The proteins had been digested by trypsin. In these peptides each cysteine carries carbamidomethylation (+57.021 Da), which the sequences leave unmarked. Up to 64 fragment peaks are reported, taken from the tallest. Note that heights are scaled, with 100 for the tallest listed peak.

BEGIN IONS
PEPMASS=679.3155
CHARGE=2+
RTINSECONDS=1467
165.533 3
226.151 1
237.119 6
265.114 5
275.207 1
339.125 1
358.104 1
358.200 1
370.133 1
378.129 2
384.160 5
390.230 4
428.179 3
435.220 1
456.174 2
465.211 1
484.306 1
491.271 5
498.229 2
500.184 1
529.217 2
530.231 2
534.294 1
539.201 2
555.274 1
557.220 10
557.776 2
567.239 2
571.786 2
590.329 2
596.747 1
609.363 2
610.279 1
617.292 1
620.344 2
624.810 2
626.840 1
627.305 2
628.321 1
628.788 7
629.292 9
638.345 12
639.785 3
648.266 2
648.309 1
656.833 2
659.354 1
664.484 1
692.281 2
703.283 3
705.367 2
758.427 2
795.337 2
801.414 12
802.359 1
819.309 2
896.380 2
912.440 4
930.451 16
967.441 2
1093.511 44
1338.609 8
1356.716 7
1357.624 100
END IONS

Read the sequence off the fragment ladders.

The precursor is at m/z 679.3155, its charge is 2+, and its neutral mass is 1356.616 Da.

y series read C-terminus first; origin at water plus a proton (19.018):
y2 275.207: +256.189 = possibly K + K
y3 390.230: +115.023 = D
y4 491.271: +101.041 = T
y5 638.345: +147.074 = F
y6 801.414: +163.069 = Y
y7 930.451: +129.037 = E
y8 1093.511: +163.060 = Y
What remains between the final y ion and the whole peptide (MH+)? 264.11 = maybe T + Y; order not shown

Series: b; read from: N-terminus; start: a proton (1.007):
b2 265.114: +264.107 = maybe T + Y; order not shown
b3 428.179: +163.065 = Y
b4 557.220: +129.041 = E

What the steps support is <gap 264.107>YEYFTD<gap 256.189>; they leave the rest open.

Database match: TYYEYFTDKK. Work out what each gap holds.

TY weighs 264.111, for the gap of 264.107.
KK weighs 256.190, for the gap of 256.189.
The peptide's calculated mass is 1356.624 Da.

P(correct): 99%
Fragment assignments: [(237.119, "a2"), (265.114, "b2"), (275.207, "y2"), (390.230, "y3"), (428.179, "b3"), (456.174, "YYE internal"), (491.271, "y4"), (539.201, "b4-H2O"), (557.220, "b4"), (620.344, "y5-H2O"), (628.788, "y9 2+"), (629.292, "y9 2+ isotope"), (638.345, "y5"), (801.414, "y6"), (912.440, "y7-H2O"), (930.451, "y7"), (1093.511, "y8"), (1357.624, "p")]